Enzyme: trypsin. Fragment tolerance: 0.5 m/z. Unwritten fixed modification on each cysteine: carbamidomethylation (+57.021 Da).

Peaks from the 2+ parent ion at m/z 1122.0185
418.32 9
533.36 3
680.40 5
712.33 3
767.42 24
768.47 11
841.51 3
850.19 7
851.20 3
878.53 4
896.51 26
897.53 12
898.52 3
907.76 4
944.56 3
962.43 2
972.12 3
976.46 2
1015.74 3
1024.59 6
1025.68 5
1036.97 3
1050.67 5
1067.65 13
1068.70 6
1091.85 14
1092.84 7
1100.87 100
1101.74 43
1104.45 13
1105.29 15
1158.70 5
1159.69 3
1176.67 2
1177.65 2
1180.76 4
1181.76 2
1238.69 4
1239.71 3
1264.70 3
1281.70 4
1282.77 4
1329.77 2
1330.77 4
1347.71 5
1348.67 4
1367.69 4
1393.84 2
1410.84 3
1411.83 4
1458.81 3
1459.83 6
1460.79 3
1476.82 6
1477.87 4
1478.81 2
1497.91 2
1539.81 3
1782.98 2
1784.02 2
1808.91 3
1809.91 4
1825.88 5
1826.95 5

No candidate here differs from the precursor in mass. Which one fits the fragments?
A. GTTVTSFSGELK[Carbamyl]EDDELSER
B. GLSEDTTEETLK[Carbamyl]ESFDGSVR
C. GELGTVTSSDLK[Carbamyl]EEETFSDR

Choose B, GLSEDTTEETLK[Carbamyl]ESFDGSVR.

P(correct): 0.90
Identified fragments: 418.32 is y4, 533.36 is y5, 680.40 is y6, 767.42 is y7, 896.51 is y8, 1067.65 is y9, 1180.76 is y10, 1281.70 is y11, 1410.84 is y12, 1539.81 is y13, 962.43 is b9, 1176.67 is b11, 1347.71 is b12, 1476.82 is b13, 1825.88 is b16, 878.53 is y8-H2O, 1264.70 is y11-NH3, 944.56 is b9-H2O, 1158.70 is b11-H2O, 1329.77 is b12-H2O, 1330.77 is b12-NH3, 1458.81 is b13-H2O, 1459.83 is b13-NH3, 1808.91 is b16-NH3, 768.47 is y7+i, 897.53 is y8+i, 1068.70 is y9+i, 1159.69 is b11-H2O+i, 1181.76 is y10+i, 1282.77 is y11+i, 1348.67 is b12+i, 1411.83 is y12+i, 1460.79 is b13-NH3+i, 1477.87 is b13+i, 1809.91 is b16-NH3+i, 1826.95 is b16+i